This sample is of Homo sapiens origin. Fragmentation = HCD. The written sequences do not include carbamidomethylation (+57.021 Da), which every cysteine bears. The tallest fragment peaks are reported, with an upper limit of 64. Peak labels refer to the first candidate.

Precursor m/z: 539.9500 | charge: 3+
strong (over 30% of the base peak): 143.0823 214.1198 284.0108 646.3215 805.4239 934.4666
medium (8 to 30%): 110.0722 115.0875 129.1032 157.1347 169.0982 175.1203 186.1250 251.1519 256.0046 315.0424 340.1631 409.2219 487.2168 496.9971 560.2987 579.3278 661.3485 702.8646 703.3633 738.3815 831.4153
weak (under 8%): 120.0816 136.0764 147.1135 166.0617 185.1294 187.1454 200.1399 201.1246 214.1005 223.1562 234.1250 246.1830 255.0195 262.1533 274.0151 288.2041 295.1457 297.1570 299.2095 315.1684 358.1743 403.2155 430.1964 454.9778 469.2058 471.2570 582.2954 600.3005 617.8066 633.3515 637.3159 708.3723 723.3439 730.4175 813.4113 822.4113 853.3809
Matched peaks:
175.1203,y1+ +R
262.1533,y2+ +S
409.2219,y3+ +F
579.3278,y5+ +GI
708.3723,y6+ +E
805.4239,y7+ +P
403.2155,y7++
934.4666,y8+ +E
560.2987,y10++ +GK
617.8066,y11++ +D
646.3215,y12++ +G
702.8646,y13++ +L
738.3815,y14++ +A
143.0823,b2+ +AA
214.1198,b3+ +A
813.4113,b9+
637.3159,y12-H2O++
115.0875,a2+
186.1250,a3+
157.1347,internal AL-CO
185.1294,internal AL
297.1570,internal GKE-H2O
315.1684,internal GKE
358.1743,internal GDGK
430.1964,internal DGKE
120.0816,imm(F)
703.3633,y13++ M+1
Candidate peptides:
  AAALGDGKEPEGIFSR, probability 99%
Mods: none
Share of listed intensity explained: 61%
Cleavages seen: 12 of 15
Protein match: Large ribosomal subunit protein bL20m (MRPL20, Q9BYC9)
Location: 129-144
Neutral mass: 1616.828 Da
Residues the ladder does not order: G7-K8, G12-I13